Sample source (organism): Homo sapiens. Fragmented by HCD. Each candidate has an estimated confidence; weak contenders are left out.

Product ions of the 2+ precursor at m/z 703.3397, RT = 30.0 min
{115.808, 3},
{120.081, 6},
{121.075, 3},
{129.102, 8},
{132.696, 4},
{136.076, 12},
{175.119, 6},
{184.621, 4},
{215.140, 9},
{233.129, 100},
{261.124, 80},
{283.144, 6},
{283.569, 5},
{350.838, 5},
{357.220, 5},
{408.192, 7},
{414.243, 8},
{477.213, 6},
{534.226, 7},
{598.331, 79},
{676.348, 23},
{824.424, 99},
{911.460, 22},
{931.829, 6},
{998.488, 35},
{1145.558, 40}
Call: PYFSSPEPSPAAR
Certainty: 99%
Next best: none found
Theoretical neutral mass: 1404.6674 Da
Protein match: Cyclin-dependent kinase 3 (CDK3, Q00526)
Position in protein: 284-296
Measured neutral mass: 1404.665 Da
Stretches of unproven order: P1-Y2, P6-E7, P8-S9, P10-A12
Fragment assignments: 233.129: a2 | 824.424: y8 | 261.124: b2 | 598.331: y6 | 1145.558: y11 | 998.488: y10 | 911.460: y9 | 136.076: immonium Y | 414.243: y4 | 408.192: b3 | 120.081: immonium F | 477.213: b4-H2O | 175.119: y1